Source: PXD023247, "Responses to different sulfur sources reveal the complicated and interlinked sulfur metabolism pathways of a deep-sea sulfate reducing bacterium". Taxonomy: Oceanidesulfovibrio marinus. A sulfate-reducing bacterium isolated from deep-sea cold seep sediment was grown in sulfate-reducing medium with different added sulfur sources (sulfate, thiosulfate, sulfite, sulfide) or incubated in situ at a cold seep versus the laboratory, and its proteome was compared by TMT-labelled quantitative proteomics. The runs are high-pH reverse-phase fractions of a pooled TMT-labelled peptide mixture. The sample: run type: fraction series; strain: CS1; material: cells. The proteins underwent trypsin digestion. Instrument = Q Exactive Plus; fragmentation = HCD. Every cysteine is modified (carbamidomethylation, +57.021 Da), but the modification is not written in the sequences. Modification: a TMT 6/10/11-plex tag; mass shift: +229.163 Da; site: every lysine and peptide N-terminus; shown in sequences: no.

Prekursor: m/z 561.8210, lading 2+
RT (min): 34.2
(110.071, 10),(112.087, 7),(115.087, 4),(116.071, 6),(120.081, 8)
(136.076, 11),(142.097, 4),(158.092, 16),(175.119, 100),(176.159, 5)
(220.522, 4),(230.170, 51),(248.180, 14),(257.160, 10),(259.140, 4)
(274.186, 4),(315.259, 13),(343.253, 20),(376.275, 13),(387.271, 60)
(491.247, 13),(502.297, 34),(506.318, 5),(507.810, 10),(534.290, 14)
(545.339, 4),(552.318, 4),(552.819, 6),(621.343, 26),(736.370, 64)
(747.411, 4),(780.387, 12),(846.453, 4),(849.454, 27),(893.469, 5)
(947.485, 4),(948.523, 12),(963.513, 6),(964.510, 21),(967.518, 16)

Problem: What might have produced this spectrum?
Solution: IYDDLVR [high, 99%]

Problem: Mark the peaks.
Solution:
ion	m/z
immonium R-17	112.087
immonium Y	136.076
y1-17	158.092
y1	175.119
intact tag	230.170
y2-17	257.160
y2	274.186
a1	315.259
b1	343.253
y3	387.271
y4	502.297
b2	506.318
precursor-18^2	552.819
b3	621.343
b4	736.370
y6	780.387
b5	849.454
b6	948.523